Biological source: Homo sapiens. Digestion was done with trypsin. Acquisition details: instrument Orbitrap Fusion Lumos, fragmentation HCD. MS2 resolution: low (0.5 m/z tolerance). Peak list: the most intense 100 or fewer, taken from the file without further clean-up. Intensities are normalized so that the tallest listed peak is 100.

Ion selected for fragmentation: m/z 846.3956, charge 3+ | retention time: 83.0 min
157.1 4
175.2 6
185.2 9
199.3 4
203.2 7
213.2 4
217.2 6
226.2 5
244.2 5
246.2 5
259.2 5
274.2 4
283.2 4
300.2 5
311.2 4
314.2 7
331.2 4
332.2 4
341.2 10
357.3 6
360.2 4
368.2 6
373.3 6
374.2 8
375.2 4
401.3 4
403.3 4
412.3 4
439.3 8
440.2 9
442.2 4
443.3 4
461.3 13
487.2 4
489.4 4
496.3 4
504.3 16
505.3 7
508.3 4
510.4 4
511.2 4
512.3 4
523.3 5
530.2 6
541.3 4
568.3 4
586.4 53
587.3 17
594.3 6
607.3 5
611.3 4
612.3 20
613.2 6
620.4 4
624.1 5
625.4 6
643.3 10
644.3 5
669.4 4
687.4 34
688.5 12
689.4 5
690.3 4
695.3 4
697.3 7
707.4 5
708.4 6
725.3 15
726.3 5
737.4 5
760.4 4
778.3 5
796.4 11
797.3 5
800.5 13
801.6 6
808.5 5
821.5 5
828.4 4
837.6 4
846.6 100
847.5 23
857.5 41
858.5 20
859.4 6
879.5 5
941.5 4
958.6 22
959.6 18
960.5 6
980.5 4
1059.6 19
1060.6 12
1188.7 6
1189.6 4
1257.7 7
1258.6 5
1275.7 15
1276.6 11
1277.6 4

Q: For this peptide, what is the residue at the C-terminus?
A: Lysine, i.e. K.

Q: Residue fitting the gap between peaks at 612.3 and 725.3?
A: Taking the difference yields 113.0, in agreement with leucine or isoleucine (L/I), residue mass 113.1.

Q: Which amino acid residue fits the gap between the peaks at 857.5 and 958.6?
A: With a residue mass of 101.0, threonine (T) matches the gap of 101.1.

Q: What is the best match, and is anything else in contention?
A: TTEEC(triox)LAYFGVSETTGLTPDQVK
Estimated probability: 90%

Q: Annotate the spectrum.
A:
175.2: a2
185.2: b2-18
203.2: b2
246.2: y2
314.2: b3-18
357.3: y3-17
374.2: y3
461.3: b4
489.4: y4
568.3: y5-18
586.4: y5
587.3: y5+i
612.3: b5
613.2: b5+i
669.4: y6-18
687.4: y6
688.5: y6+i
697.3: a6
725.3: b6
726.3: b6+i
796.4: b7
797.3: b7+i
800.5: y7
801.6: y7+i
857.5: y8
858.5: y8+i
958.6: y9
1059.6: y10
1060.6: y10+i
1188.7: y11
1189.6: y11+i
1257.7: y12-18
1258.6: y12-18+i
1275.7: y12
1276.6: y12+i

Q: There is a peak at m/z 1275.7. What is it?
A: At m/z 1275.7 the ion is y12, which denotes the last 12 residues (SETTGLTPDQVK), charge 1+.

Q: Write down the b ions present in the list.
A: b2, b4, b5, b6 and b7.

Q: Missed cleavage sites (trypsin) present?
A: No, none.